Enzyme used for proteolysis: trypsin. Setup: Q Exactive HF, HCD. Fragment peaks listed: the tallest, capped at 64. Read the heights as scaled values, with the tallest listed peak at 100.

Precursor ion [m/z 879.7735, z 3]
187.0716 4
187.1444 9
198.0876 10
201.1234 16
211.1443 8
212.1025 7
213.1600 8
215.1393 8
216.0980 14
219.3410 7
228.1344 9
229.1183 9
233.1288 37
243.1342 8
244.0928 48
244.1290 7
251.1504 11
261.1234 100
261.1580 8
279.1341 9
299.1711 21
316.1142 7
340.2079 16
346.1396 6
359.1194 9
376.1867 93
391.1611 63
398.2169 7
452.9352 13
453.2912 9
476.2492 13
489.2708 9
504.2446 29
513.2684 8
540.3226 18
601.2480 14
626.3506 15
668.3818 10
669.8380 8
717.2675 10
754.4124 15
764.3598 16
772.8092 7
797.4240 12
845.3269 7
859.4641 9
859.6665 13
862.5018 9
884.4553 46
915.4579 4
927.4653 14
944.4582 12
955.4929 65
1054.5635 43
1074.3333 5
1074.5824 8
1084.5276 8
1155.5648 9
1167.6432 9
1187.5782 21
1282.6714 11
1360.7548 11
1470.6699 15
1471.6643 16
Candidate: GLQVDLQSDGAAAEDIVASEQSLGQK(+8.01)
Assignment confidence: 99%
PTMs: a heavy SILAC label on K26 | Chemical formula: C103[13C]6H181N29[15N]2O44 | Theoretical neutral mass: 2636.3021 Da | Matched intensity: 36% | Backbone bonds with an ion: 16 of 25 | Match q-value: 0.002 | Residues whose order the peaks leave open: G1-Q3, V4-D5, S8-A11, A13-E14, G24-K26
Ion assignments: 340.2079 y3, 453.2912 y4, 540.3226 y5, 668.3818 y6, 797.4240 y7, 884.4553 y8, 955.4929 y9, 1054.5635 y10, 1167.6432 y11, 1282.6714 y12, 299.1711 b3, 513.2684 b5, 626.3506 b6, 754.4124 b7, 1084.5276 b11, 1155.5648 b12, 1470.6699 b15, 244.0928 internal-DGA, 316.1142 internal-AED, 1471.6643 b15 iso1